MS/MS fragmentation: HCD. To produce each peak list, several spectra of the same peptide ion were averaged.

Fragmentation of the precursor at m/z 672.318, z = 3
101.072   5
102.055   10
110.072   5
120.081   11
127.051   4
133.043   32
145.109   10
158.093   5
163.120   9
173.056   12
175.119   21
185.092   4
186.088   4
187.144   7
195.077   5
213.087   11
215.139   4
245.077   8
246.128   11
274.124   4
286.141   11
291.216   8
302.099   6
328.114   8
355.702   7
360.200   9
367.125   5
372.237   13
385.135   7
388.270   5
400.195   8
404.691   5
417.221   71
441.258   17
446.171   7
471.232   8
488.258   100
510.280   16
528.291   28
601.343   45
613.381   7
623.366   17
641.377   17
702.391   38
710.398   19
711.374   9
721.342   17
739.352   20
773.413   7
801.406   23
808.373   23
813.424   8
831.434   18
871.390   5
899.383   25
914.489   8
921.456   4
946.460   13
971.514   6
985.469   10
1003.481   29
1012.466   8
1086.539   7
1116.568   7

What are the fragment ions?
  175.119 y1 +R
  360.200 y3 +GQ
  417.221 y4 +G
  488.258 y5 +A
  601.343 y6 +L
  702.391 y7 +T
  831.434 y8 +E
  946.460 y9 +D
  1003.481 y10 +G
  1116.568 y11 +L
  372.237 b2 +[+144.1021]-VQ
  739.352 b5 +S[+79.9663]SL
  899.383 b6 +C[+57.0215]
  1012.466 b7 +L
  158.093 y1-NH3
  400.195 y4-NH3
  471.232 y5-NH3
  813.424 y8-H2O
  985.469 y10-H2O
  441.258 b3-H3PO4
  528.291 b4-H3PO4
  641.377 b5-H3PO4
  721.342 b5-H2O
  801.406 b6-H3PO4
  914.489 b7-H3PO4
  971.514 b8-H3PO4
  1086.539 b9-H3PO4
  871.390 a6
  173.056 int. GD
  186.088 int. GQ
  187.144 int. TL-CO
  215.139 int. TL
  245.077 int. DE
  246.128 int. LC[+57.0215]-CO
  274.124 int. LC[+57.0215]
  286.141 int. LGD
  302.099 int. GDE
  446.171 int. C[+57.0215]LGD
  101.072 imm. Q
  102.055 imm. E
  133.043 imm. C(cam)
  145.109 cleaved tag

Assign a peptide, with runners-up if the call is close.
[+144.1021]-VQS[+79.9663]SLC[+57.0215]LGDETLAGGQR
Certainty: highly likely